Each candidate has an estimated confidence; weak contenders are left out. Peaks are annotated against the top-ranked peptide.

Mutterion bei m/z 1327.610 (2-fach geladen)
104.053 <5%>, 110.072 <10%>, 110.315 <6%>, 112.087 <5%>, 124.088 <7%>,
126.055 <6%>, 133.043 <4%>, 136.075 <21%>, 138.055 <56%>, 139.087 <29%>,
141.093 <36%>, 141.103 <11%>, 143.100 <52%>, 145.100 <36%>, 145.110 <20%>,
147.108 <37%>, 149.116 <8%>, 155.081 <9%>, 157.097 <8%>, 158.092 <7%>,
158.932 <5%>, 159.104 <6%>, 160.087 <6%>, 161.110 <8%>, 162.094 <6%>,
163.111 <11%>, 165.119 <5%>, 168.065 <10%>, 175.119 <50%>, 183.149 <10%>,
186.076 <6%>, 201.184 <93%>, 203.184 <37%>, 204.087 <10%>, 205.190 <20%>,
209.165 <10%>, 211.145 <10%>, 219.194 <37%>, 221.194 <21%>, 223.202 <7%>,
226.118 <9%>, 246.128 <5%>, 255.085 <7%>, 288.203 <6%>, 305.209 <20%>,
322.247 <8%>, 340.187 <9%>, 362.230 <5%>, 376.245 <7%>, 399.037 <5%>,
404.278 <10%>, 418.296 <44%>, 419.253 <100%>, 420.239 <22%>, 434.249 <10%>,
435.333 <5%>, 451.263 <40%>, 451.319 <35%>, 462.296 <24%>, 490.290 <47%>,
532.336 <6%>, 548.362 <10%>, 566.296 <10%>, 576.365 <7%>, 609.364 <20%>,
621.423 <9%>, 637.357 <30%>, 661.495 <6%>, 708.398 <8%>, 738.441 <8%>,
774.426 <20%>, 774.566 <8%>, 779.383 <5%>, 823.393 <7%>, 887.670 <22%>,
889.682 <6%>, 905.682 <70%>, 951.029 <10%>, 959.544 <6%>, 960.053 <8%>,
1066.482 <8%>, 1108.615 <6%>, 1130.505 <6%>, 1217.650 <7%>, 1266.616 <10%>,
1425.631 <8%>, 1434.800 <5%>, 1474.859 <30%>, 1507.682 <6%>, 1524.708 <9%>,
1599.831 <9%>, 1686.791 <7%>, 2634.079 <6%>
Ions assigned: 175.119: y1+; 288.203: y2+; 451.263: y3+; 566.296: y4+; 823.393: y6+; 1266.616: y11+; 1524.708: y13+; 419.253: b1+; 490.290: b2+; 637.357: b3+; 708.398: b4+; 1130.505: b7+; 158.092: y1-NH3+; 1507.682: y13-NH3+; 462.296: a2+; 609.364: a3+; 112.087: immonium R-NH3; 133.043: immonium C(cam); 136.075: immonium Y; 305.209: intact tag
Shortlist: {"(itraq8)-NAFAC(cam)FDEEATGTIQEDYLR": "99%"}
Molecular formula: C108[13C]7H172N29[15N]O40S
Calculated mass: 2653.2273 Da
Residues the ladder does not order: C5-D7, A10-I14, Q15-E16

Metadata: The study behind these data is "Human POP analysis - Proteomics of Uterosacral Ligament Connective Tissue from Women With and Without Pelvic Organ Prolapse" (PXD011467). The analysed material came from Homo sapiens. Conditions of this sample: material: uterosacral ligament connective tissue. The peptides come from proteins digested with trypsin. MS used: Q Exactive.